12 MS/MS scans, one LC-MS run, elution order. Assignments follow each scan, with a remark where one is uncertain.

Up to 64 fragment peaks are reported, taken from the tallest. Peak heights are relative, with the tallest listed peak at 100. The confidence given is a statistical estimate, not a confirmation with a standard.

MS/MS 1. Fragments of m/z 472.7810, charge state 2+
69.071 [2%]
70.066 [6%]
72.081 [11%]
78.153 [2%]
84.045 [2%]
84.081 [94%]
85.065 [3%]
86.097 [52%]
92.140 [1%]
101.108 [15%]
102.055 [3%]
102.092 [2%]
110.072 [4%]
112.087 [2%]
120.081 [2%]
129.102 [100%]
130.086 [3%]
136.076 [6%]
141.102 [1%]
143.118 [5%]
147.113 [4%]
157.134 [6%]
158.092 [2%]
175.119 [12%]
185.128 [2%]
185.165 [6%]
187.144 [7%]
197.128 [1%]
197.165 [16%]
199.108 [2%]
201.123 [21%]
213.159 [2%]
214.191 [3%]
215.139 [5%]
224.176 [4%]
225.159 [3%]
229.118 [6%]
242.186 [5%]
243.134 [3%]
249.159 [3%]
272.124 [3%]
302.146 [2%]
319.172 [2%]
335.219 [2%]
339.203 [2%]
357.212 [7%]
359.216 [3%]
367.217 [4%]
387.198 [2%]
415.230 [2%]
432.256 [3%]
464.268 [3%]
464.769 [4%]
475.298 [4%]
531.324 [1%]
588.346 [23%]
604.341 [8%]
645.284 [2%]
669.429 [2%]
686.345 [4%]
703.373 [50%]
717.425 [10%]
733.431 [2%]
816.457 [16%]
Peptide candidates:
1. KIN[Deamidated]GVLGSR, 99%
Elemental formula: C40H73N13O13
Monoisotopic mass: 943.5451 Da
Protein: Galactokinase (galK, L7VSA1)
Peaks accounted for: 175.119: y1+, 319.172: y3+, 432.256: y4+, 531.324: y5+, 588.346: y6+, 703.373: y7+, 816.457: y8+, 242.186: b2+, 357.212: b3+, 158.092: y1-NH3+, 302.146: y3-NH3+, 415.230: y4-NH3+, 686.345: y7-NH3+, 224.176: b2-H2O+, 225.159: b2-NH3+, 339.203: b3-H2O+, 199.108: b4-NH3++, 101.108: a1+, 214.191: a2+, 464.268: precursor-NH3++, 272.124: internal-N[Deamidated]GV, 72.081: imm V, 84.081: imm K-NH3, 86.097: imm L/I, 112.087: imm R-NH3

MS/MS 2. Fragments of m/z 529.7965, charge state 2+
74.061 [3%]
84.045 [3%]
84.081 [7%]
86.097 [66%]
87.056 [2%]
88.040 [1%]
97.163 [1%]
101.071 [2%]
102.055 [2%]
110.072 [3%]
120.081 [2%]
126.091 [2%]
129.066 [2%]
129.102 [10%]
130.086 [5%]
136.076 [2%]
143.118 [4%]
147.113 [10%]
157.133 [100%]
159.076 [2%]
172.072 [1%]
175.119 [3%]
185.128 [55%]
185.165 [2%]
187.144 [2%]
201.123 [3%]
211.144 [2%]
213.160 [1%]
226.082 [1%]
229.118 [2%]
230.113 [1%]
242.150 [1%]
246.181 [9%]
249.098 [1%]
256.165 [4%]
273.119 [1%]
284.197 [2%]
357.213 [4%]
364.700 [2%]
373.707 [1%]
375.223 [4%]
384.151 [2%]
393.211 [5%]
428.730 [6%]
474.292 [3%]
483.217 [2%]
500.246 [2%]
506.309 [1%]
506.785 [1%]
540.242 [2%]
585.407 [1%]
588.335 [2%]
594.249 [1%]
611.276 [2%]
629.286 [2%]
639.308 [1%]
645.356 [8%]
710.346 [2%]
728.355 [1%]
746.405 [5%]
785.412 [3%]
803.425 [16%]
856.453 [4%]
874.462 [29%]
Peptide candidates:
1. ALAGTGNVEVK, 99%
Elemental formula: C45H79N13O16
Monoisotopic mass: 1057.5768 Da
Protein: Elongation factor Tu (tuf, L7VVM9)
Peptide ends: one end was not made by the enzyme
Peaks accounted for: 147.113: y1+, 246.181: y2+, 375.223: y3+, 474.292: y4+, 588.335: y5+, 645.356: y6+, 746.405: y7+, 373.707: y7++, 803.425: y8+, 874.462: y9+, 185.128: b2+, 256.165: b3+, 129.102: y1-H2O+, 130.086: y1-NH3+, 357.213: y3-H2O+, 364.700: y7-H2O++, 785.412: y8-H2O+, 393.211: y8-H2O++, 856.453: y9-H2O+, 428.730: y9-H2O++, 157.133: a2+, 101.071: internal-AG-CO, 129.066: internal-AG, 159.076: internal-GT, 172.072: internal-GN, 201.123: internal-VE-CO, 229.118: internal-VE, 230.113: internal-AGT, 242.150: internal-LAG, 273.119: internal-TGN, 74.061: imm T, 84.045: imm E-H2O, 84.081: imm K-NH3, 86.097: imm L/I, 87.056: imm N, 102.055: imm E

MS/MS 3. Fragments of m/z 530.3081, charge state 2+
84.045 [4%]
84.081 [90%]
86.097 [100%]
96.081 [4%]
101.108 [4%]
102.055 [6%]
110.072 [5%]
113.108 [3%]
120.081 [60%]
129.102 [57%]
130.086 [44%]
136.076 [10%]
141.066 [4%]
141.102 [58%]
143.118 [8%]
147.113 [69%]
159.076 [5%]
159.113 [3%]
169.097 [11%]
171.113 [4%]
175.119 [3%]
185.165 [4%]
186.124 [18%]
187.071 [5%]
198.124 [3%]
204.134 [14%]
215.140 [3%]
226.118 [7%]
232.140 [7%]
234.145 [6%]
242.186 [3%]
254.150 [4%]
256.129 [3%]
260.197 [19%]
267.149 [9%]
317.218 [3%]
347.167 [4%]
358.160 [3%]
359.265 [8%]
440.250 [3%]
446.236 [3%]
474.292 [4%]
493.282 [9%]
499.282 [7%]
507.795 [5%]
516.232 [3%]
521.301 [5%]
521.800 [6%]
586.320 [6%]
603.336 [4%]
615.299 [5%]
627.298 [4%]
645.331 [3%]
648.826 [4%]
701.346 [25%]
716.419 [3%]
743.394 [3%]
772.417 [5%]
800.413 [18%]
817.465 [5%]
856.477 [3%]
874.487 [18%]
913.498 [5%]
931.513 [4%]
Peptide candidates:
1. K[Carbamidomethyl]GTLEDVIK, 60%
2. [Carbamidomethyl]-KGTLEDVIK, 10%
The site of the modification is ambiguous.
Peaks accounted for for the first candidate: 147.113: y1+, 260.197: y2+, 359.265: y3+, 474.292: y4+, 603.336: y5+, 716.419: y6+, 817.465: y7+, 874.487: y8+, 586.320: b5+, 701.346: b6+, 800.413: b7+, 913.498: b8+, 129.102: y1-H2O+, 130.086: y1-NH3+, 242.186: y2-H2O+, 856.477: y8-H2O+, 226.118: b2-NH3+, 440.250: b4-NH3+, 772.417: a7+, 521.301: precursor-H2O++, 141.066: internal-GT-H2O, 159.076: internal-GT, 215.140: internal-TL, 358.160: internal-LED, 84.045: imm E-H2O, 84.081: imm K-NH3, 86.097: imm L/I, 101.108: imm K, 102.055: imm E, 521.800: precursor-H2O++ iso1

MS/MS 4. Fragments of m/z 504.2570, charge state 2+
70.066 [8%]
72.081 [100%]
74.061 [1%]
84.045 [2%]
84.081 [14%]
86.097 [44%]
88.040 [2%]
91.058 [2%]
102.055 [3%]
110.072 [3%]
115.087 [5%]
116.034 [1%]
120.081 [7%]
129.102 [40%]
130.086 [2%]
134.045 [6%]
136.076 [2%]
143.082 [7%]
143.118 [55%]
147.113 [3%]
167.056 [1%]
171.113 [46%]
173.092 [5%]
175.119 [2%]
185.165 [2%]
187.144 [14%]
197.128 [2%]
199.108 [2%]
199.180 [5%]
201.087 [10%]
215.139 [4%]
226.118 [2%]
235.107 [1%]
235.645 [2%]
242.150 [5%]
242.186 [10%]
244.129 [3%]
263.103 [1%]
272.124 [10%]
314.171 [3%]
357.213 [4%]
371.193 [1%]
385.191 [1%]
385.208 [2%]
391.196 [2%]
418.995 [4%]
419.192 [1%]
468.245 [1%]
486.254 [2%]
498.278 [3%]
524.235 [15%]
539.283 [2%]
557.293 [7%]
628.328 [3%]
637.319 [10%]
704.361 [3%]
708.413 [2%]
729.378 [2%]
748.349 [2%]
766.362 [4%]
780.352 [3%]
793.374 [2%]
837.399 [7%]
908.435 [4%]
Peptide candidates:
1. VAAEIKDFD, 99%
Elemental formula: C45H70N10O16
Monoisotopic mass: 1006.4971 Da
Protein: 3-oxoacyl-[acyl-carrier-protein] synthase 2 (Cthe_0932, A3DDY7)
Peptide ends: one end was not made by the enzyme
Peaks accounted for: 134.045: y1+, 524.235: y4+, 637.319: y5+, 766.362: y6+, 837.399: y7+, 908.435: y8+, 171.113: b2+, 242.150: b3+, 371.193: b4+, 116.034: y1-H2O+, 263.103: y2-H2O+, 748.349: y6-H2O+, 143.118: a2+, 115.087: internal-AA-CO, 143.082: internal-AA, 173.092: internal-AE-CO, 201.087: internal-AE, 242.186: internal-IK, 244.129: internal-KD, 272.124: internal-AAE, 314.171: internal-AEI, 357.213: internal-IKD, 385.208: internal-AAEI, 391.196: internal-KDF, 486.254: internal-EIKD, 72.081: imm V, 84.045: imm E-H2O, 84.081: imm K-NH3, 86.097: imm L/I, 88.040: imm D, 102.055: imm E, 120.081: imm F

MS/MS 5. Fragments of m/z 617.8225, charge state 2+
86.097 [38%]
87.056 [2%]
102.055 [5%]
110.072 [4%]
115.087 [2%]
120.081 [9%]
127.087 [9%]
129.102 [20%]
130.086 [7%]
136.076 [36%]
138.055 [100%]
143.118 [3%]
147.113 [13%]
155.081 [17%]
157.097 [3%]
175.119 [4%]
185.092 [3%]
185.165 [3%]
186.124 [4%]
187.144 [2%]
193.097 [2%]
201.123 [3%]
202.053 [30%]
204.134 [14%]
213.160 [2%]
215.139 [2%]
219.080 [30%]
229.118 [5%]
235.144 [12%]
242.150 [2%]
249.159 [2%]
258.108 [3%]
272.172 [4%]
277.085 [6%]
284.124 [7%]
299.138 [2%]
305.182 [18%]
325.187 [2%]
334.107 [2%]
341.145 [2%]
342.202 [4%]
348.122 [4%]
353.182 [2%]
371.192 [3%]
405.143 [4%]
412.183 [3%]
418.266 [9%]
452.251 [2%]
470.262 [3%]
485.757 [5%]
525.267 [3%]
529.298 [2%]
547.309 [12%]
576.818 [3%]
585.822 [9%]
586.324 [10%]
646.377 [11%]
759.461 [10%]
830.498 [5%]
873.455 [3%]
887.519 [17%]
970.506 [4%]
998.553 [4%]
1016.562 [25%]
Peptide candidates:
1. AM[Oxidation]EGALVELTGK, 99%
Elemental formula: C52H91N13O19S
Monoisotopic mass: 1233.6275 Da
Protein: Extracellular solute-binding protein family 1 (Cthe_1020, A3DE73)
Peptide ends: one end was not made by the enzyme
Peaks accounted for: 147.113: y1+, 204.134: y2+, 305.182: y3+, 418.266: y4+, 547.309: y5+, 646.377: y6+, 759.461: y7+, 830.498: y8+, 887.519: y9+, 1016.562: y10+, 219.080: b2+, 348.122: b3+, 405.143: b4+, 129.102: y1-H2O+, 130.086: y1-NH3+, 186.124: y2-H2O+, 529.298: y5-H2O+, 998.553: y10-H2O+, 155.081: b2-CH4SO+, 284.124: b3-CH4SO+, 341.145: b4-CH4SO+, 412.183: b5-CH4SO+, 525.267: b6-CH4SO+, 585.822: precursor-CH4SO++, 242.150: internal-GAL, 258.108: internal-EGA, 334.107: internal-M[Oxidation]EG, 342.202: internal-LVE, 371.192: internal-EGAL, 86.097: imm L/I, 102.055: imm E, 586.324: precursor-CH4SO++ iso1

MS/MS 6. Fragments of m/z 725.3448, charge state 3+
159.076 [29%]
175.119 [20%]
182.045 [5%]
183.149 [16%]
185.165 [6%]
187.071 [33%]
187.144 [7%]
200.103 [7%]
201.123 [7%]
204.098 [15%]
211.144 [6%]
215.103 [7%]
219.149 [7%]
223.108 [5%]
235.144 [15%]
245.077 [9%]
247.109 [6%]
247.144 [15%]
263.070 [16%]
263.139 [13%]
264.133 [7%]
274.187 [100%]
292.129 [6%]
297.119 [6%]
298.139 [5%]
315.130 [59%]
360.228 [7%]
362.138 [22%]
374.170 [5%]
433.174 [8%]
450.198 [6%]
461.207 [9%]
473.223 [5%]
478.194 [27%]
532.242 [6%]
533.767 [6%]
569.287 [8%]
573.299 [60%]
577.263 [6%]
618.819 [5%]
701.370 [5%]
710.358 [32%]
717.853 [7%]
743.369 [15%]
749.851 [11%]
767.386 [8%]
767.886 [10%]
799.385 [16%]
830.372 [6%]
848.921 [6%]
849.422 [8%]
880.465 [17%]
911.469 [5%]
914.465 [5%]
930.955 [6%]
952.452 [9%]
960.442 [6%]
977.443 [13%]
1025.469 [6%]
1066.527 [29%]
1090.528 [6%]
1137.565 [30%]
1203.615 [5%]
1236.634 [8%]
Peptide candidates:
1. N[Deamidated]AQYVVDM[Oxidation]VAGEGIHPSDVR, 95%
Elemental formula: C92H144N26O33S
Monoisotopic mass: 2173.0110 Da
Protein: Coenzyme F420 hydrogenase subunit alpha (frhA, P19496)
Peaks accounted for: 175.119: y1+, 274.187: y2+, 573.299: y5+, 710.358: y6+, 880.465: y8+, 1066.527: y10+, 533.767: y10++, 1137.565: y11+, 569.287: y11++, 1236.634: y12+, 618.819: y12++, 749.851: y14++, 799.385: y15++, 848.921: y16++, 187.071: b2+, 315.130: b3+, 478.194: b4+, 577.263: b5+, 717.853: y14-CH4SO++, 767.386: y15-CH4SO++, 297.119: b3-H2O+, 159.076: a2+, 450.198: a4+, 200.103: internal-AQ, 215.103: internal-VD, 235.144: internal-YV-CO, 247.109: internal-M[Oxidation]V, 263.070: internal-DM[Oxidation], 263.139: internal-YV, 264.133: internal-QY-CO, 292.129: internal-QY, 362.138: internal-VDM[Oxidation], 433.174: internal-DM[Oxidation]VA, 461.207: internal-VVDM[Oxidation], 767.886: y15-CH4SO++ iso1, 849.422: y16++ iso1

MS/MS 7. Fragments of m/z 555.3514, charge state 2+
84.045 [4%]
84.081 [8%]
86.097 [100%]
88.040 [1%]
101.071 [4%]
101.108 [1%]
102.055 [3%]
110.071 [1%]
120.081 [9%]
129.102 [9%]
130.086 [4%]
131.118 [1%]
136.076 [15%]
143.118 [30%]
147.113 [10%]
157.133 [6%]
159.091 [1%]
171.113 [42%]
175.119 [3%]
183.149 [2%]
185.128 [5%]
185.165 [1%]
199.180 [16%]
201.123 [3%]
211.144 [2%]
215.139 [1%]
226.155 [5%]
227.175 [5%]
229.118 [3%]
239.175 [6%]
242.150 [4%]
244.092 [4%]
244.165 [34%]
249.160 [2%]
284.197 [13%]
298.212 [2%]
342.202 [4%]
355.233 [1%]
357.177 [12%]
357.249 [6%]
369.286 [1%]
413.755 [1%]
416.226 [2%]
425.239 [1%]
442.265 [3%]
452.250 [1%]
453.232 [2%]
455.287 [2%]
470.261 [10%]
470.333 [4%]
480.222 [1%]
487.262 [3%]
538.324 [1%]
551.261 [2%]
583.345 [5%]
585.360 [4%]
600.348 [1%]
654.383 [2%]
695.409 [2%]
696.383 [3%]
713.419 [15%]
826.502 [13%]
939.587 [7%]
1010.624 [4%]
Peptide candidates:
1. VALLQN[Deamidated]LLPK, 98%
Elemental formula: C52H92N12O14
Monoisotopic mass: 1108.6856 Da
Protein: Phosphoglycerate kinase (pgk, B5Y8I0)
Peaks accounted for: 147.113: y1+, 244.165: y2+, 357.249: y3+, 470.333: y4+, 585.360: y5+, 713.419: y6+, 826.502: y7+, 413.755: y7++, 939.587: y8+, 1010.624: y9+, 171.113: b2+, 284.197: b3+, 129.102: y1-H2O+, 130.086: y1-NH3+, 226.155: y2-H2O+, 143.118: a2+, 157.133: internal-AL-CO, 183.149: internal-LP-CO, 185.128: internal-AL, 199.180: internal-LL-CO, 201.123: internal-N[Deamidated]L-CO, 211.144: internal-LP, 227.175: internal-LL, 229.118: internal-N[Deamidated]L, 242.150: internal-LQ, 244.092: internal-QN[Deamidated], 298.212: internal-ALL, 342.202: internal-N[Deamidated]LL, 355.233: internal-LLQ, 357.177: internal-LQN[Deamidated], 470.261: internal-LLQN[Deamidated], 84.045: imm Q-NH3, 84.081: imm K-NH3, 86.097: imm L/I, 101.071: imm Q, 101.108: imm K

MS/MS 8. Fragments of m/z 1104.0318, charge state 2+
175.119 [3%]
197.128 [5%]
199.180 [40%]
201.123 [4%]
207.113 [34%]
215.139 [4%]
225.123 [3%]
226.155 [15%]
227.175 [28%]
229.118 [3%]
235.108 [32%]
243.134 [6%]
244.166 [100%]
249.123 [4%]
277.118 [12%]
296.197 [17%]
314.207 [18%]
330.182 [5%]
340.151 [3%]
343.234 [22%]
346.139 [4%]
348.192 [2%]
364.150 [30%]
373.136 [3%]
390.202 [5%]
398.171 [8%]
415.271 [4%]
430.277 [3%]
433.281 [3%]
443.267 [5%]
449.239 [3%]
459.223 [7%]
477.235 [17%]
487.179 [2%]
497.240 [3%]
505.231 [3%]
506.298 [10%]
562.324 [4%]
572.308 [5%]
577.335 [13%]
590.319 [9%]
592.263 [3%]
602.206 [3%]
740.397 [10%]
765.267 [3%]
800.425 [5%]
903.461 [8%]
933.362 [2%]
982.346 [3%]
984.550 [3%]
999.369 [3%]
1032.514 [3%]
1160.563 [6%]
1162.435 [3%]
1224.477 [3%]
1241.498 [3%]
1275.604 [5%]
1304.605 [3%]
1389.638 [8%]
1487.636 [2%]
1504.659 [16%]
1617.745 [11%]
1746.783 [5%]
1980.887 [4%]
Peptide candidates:
1. LISFELDNDQQ[Deamidated]YYAYVPK, 85%
2. LISFELDNDQ[Deamidated]QYYAYVPK, 15%
The site of the modification is ambiguous.
Elemental formula: C103H147N21O33
Monoisotopic mass: 2206.0470 Da
Peaks accounted for for the first candidate: 244.166: y2+, 343.234: y3+, 506.298: y4+, 577.335: y5+, 740.397: y6+, 903.461: y7+, 1160.563: y9+, 1389.638: y11+, 1504.659: y12+, 1617.745: y13+, 1746.783: y14+, 1980.887: y16+, 227.175: b2+, 314.207: b3+, 590.319: b5+, 1304.605: b11+, 226.155: y2-H2O+, 1487.636: y12-NH3+, 296.197: b3-H2O+, 443.267: b4-H2O+, 572.308: b5-H2O+, 800.425: b7-H2O+, 199.180: a2+, 562.324: a5+, 197.128: internal-VP, 201.123: internal-IS, 207.113: internal-SF-CO, 215.139: internal-EL-CO, 225.123: internal-EL-H2O, 229.118: internal-LD, 235.108: internal-SF, 243.134: internal-EL, 249.123: internal-FE-CO, 277.118: internal-FE, 330.182: internal-ISF-H2O, 346.139: internal-SFE-H2O, 348.192: internal-ISF, 364.150: internal-SFE, 373.136: internal-DQQ[Deamidated], 390.202: internal-FEL, 398.171: internal-YYA, 477.235: internal-ISFE, 487.179: internal-NDQQ[Deamidated], 497.240: internal-YAYV, 505.231: internal-FELD

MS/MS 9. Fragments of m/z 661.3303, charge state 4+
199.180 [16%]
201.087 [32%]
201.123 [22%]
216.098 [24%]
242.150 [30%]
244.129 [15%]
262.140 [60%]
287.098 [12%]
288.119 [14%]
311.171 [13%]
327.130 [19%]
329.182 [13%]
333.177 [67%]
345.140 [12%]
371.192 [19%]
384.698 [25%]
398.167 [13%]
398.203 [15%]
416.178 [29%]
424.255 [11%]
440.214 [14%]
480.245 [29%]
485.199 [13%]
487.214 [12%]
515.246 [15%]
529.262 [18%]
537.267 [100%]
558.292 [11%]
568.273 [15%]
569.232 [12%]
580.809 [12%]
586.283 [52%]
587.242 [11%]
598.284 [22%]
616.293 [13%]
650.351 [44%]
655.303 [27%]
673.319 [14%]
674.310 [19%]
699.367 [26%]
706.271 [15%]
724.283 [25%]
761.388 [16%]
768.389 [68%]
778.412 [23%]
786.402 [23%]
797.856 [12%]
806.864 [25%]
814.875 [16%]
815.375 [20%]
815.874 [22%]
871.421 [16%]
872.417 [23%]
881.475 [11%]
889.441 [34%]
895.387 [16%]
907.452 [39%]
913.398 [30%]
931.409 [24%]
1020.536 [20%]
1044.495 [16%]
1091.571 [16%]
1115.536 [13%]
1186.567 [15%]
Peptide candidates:
1. AVAESGAISIIGGGDSAAAIEQLGFADK with an aluminium ion in place of three protons (+23.958 Da); the site is not settled, 90%
Protein: Phosphoglycerate kinase (pgk, A3DBQ0)
Peaks accounted for: 262.140: y2+, 333.177: y3+, 480.245: y4+, 537.267: y5+, 650.351: y6+, 778.412: y7+, 931.409: y8+, 1044.495: y9+, 1115.536: y10+, 1186.567: y11+, 815.874: y17++, 872.417: y18++, 242.150: b3+, 371.192: b4+, 515.246: b6+, 586.283: b7+, 699.367: b8+, 786.402: b9+, 244.129: y2-H2O+, 761.388: y7-NH3+, 913.398: y8-H2O+, 806.864: y17-H2O++, 440.214: b5-H2O+, 568.273: b7-H2O+, 768.389: b9-H2O+, 881.475: b10-H2O+, 558.292: a7+, 201.087: internal-AE, 201.123: internal-IS, 216.098: internal-SGA, 287.098: internal-GGGD, 288.119: internal-AES, 329.182: internal-SGAI, 345.140: internal-AESG

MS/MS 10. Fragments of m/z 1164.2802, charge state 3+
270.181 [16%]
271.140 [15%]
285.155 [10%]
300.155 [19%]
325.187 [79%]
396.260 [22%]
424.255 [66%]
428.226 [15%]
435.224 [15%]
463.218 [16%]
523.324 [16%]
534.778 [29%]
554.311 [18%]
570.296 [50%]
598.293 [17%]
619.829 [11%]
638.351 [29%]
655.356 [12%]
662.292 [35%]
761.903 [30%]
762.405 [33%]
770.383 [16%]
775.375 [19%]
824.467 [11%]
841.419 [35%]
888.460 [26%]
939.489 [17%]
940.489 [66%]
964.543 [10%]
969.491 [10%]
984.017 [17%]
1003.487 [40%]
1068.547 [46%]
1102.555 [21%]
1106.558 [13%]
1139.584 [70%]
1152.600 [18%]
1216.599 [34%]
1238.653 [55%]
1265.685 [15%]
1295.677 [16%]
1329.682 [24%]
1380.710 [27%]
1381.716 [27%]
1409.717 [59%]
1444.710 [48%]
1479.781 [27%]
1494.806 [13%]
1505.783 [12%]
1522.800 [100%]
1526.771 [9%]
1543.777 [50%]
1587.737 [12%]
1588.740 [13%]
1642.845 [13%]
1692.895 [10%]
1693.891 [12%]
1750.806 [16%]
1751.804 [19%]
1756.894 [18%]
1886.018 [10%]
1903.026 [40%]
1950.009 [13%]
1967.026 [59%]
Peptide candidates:
1. GVIFHTDAVQAVGNIPINVVDLNVDLLSM[Oxidation]SGHK isolated at M+2, 99%
Elemental formula: C154H250N42O48S
Monoisotopic mass: 3487.8133 Da
Protein: Cysteine desulfurase IscS (iscS, A3DDC6)
Peaks accounted for: 428.226: y4+, 662.292: y6+, 775.375: y7+, 888.460: y8+, 1003.487: y9+, 1102.555: y10+, 1216.599: y11+, 1329.682: y12+, 1444.710: y13+, 1543.777: y14+, 1642.845: y15+, 1756.894: y16+, 1967.026: y18+, 984.017: y18++, 270.181: b3+, 554.311: b5+, 655.356: b6+, 770.383: b7+, 841.419: b8+, 940.489: b9+, 1068.547: b10+, 534.778: b10++, 1139.584: b11+, 570.296: b11++, 1238.653: b12+, 619.829: b12++, 1295.677: b13+, 1409.717: b14+, 1522.800: b15+, 761.903: b15++, 598.293: y6-CH4SO+, 824.467: y8-CH4SO+, 939.489: y9-CH4SO+, 1152.600: y11-CH4SO+, 1265.685: y12-CH4SO+, 1380.710: y13-CH4SO+, 1479.781: y14-CH4SO+, 1692.895: y16-CH4SO+, 1903.026: y18-CH4SO+, 1950.009: y18-NH3+, 1505.783: b15-NH3+, 1381.716: a14+, 1494.806: a15+, 271.140: internal-VGN, 285.155: internal-GNI, 325.187: internal-NIP, 424.255: internal-PINV, 523.324: internal-PINVV, 638.351: internal-PINVVD, 762.405: b15++ iso1, 1693.891: y16-CH4SO+ iso1

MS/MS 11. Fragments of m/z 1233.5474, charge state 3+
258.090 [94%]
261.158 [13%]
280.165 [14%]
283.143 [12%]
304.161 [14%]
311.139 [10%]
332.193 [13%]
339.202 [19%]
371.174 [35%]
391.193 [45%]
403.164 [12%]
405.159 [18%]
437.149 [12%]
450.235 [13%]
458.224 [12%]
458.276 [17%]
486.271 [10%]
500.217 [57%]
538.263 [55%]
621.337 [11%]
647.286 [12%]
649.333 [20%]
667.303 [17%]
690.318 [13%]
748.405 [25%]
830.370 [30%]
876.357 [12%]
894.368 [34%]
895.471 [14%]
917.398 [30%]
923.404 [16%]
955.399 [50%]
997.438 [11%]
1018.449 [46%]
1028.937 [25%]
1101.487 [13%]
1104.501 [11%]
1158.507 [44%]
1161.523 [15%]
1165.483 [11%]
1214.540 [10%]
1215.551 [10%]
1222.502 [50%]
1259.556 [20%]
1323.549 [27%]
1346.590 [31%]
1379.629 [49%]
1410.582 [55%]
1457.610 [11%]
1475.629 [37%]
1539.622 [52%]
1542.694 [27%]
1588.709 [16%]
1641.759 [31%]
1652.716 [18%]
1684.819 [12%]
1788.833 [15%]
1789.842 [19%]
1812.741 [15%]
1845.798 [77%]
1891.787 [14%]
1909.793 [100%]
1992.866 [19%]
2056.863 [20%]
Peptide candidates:
1. SAGLEC[Carbamidomethyl]FEPLGAFYVFPC[Carbamidomethyl]IESTGM[Oxidation]TSYEFSER isolated at M+1, 99%
Elemental formula: C165H237N37O54S3
Monoisotopic mass: 3696.6099 Da
Protein: Aminotransferase (Cthe_0363, A3DCC2)
Peaks accounted for: 304.161: y2+, 391.193: y3+, 538.263: y4+, 667.303: y5+, 830.370: y6+, 917.398: y7+, 1018.449: y8+, 1165.483: y9+, 1222.502: y10+, 1323.549: y11+, 1410.582: y12+, 1539.622: y13+, 1652.716: y14+, 1812.741: y15+, 1909.793: y16+, 955.399: y16++, 2056.863: y17+, 1028.937: y17++, 458.224: b5+, 894.368: b8+, 1104.501: b10+, 1161.523: b11+, 1379.629: b13+, 1542.694: b14+, 1641.759: b15+, 1788.833: b16+, 1101.487: y9-CH4SO+, 1158.507: y10-CH4SO+, 1259.556: y11-CH4SO+, 1346.590: y12-CH4SO+, 1475.629: y13-CH4SO+, 1588.709: y14-CH4SO+, 1845.798: y16-CH4SO+, 1891.787: y16-H2O+, 923.404: y16-CH4SO++, 1992.866: y17-CH4SO+, 876.357: b8-H2O+, 1214.540: b12-H2O+, 258.090: internal-PC[Carbamidomethyl], 283.143: internal-FY-CO, 311.139: internal-FY, 339.202: internal-PLGA, 371.174: internal-PC[Carbamidomethyl]I, 403.164: internal-LEC[Carbamidomethyl], 405.159: internal-FPC[Carbamidomethyl], 437.149: internal-EC[Carbamidomethyl]F, 486.271: internal-PLGAF, 500.217: internal-PC[Carbamidomethyl]IE, 649.333: internal-PLGAFY, 1215.551: b12-H2O+ iso1, 1789.842: b16+ iso1

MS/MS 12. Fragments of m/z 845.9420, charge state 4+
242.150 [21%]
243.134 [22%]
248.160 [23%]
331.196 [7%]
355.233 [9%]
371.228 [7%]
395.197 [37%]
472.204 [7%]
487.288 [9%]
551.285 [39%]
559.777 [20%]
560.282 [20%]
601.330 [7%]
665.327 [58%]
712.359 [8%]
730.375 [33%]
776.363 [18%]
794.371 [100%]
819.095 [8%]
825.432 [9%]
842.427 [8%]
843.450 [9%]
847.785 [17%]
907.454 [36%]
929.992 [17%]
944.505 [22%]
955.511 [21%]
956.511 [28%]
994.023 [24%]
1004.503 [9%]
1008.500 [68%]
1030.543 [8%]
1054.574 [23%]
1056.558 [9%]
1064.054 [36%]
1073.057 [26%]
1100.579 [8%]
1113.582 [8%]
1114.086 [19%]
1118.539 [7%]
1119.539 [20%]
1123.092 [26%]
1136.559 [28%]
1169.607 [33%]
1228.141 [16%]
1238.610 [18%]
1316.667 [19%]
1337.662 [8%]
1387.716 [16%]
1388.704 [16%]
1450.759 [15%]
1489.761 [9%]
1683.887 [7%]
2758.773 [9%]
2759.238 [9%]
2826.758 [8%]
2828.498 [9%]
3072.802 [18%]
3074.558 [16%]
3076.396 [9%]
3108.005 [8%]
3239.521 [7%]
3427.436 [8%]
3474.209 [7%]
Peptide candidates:
1. GELDGIKELVDFATKLEQASVQTIENGVM[Oxidation]TK isolated at M+1, 99%
Elemental formula: C146H243N37O52S
Monoisotopic mass: 3378.7229 Da
Protein: Isocitrate dehydrogenase [NADP] (Cthe_0285, A3DC45)
Peaks accounted for: 248.160: y2+, 395.197: y3+, 551.285: y5+, 665.327: y6+, 794.371: y7+, 907.454: y8+, 1008.500: y9+, 1136.559: y10+, 472.204: b5+, 842.427: b8+, 955.511: b9+, 1054.574: b10+, 1169.607: b11+, 1316.667: b12+, 1387.716: b13+, 929.992: b17++, 994.023: b18++, 1073.057: b20++, 331.196: y3-CH4SO+, 487.288: y5-CH4SO+, 601.330: y6-CH4SO+, 730.375: y7-CH4SO+, 776.363: y7-H2O+, 944.505: y9-CH4SO+, 1118.539: y10-H2O+, 1119.539: y10-NH3+, 559.777: y10-H2O++, 1064.054: b20-H2O++, 1113.582: b21-H2O++, 1114.086: b21-NH3++, 1228.141: b23-H2O++, 243.134: internal-EL, 371.228: internal-IKE, 560.282: y10-H2O++ iso1, 956.511: b9+ iso1

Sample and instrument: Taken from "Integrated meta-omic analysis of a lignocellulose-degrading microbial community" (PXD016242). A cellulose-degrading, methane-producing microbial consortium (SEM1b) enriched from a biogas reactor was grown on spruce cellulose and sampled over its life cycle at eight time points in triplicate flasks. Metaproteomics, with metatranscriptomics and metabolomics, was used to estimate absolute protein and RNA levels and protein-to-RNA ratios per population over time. Sample details: organism: SEM1b microbial consortium (Ruminiclostridium thermocellum, Coprothermobacter proteolyticus, Methanothermobacter thermautotrophicus and others); material: cells from culture; medium: spruce cellulose medium; time: 23 h. Proteins were cut into peptides with trypsin. Data were collected with HCD fragmentation on Q Exactive.